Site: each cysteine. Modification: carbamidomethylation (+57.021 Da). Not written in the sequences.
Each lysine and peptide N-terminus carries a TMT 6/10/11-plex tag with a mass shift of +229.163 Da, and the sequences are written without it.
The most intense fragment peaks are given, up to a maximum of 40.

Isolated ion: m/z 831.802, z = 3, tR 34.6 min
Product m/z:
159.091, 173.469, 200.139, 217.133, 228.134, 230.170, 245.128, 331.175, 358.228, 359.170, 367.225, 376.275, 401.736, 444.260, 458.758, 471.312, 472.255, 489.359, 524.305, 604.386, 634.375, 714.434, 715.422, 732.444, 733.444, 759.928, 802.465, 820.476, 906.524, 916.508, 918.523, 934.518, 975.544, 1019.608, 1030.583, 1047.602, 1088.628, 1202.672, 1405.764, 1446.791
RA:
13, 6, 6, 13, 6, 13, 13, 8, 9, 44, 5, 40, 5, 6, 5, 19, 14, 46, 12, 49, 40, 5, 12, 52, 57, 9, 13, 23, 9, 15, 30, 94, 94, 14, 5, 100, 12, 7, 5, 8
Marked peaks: 376.275: y1 +K, 489.359: y2 +L, 604.386: y3 +D, 732.444: y4 +Q, 918.523: y5 +W, 975.544: y6 +G, 1088.628: y7 +I, 1202.672: y8 +N, 1446.791: y10 +PF, 358.228: b1 +Q, 471.312: b2 +L, 634.375: b3 +Y, 733.444: b4 +V, 820.476: b5 +S, 934.518: b6 +N, 1047.602: b7 +L, 1405.764: b10 +PFN, 714.434: y4-H2O, 802.465: b5-H2O, 916.508: b6-H2O, 1030.583: b7-NH3, 906.524: a6, 1019.608: a7, 200.139: int NL-CO, 217.133: int PF-CO, 228.134: int NL, 245.128: int PF, 359.170: int PFN, 472.255: int NLPF, 159.091: imm W, 230.170: whole tag
Peptide: QLYVSNLPFNIGWQDLK (99%)
Elemental formula: C112[13C]8H183N25[15N]2O30
Backbone bonds with an ion: 15 of 16
Protein match: RRM domain-containing protein (CTHT_0048550, G0SB16)
Taxon: Chaetomium thermophilum

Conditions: The material is from Thermochaetoides thermophila. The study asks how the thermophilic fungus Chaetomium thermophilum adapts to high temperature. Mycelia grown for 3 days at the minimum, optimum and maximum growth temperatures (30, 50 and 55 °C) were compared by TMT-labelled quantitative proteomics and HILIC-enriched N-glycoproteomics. Recorded for this sample: strain: CGMCC 3.17990; material: mycelium; medium: CCM medium; time: 3 days growth; temperature: 30, 50 and 55 °C mixed in one TMT set; fraction: 7. The protease used was trypsin. Fragment spectra were generated by HCD and measured on Q Exactive Plus.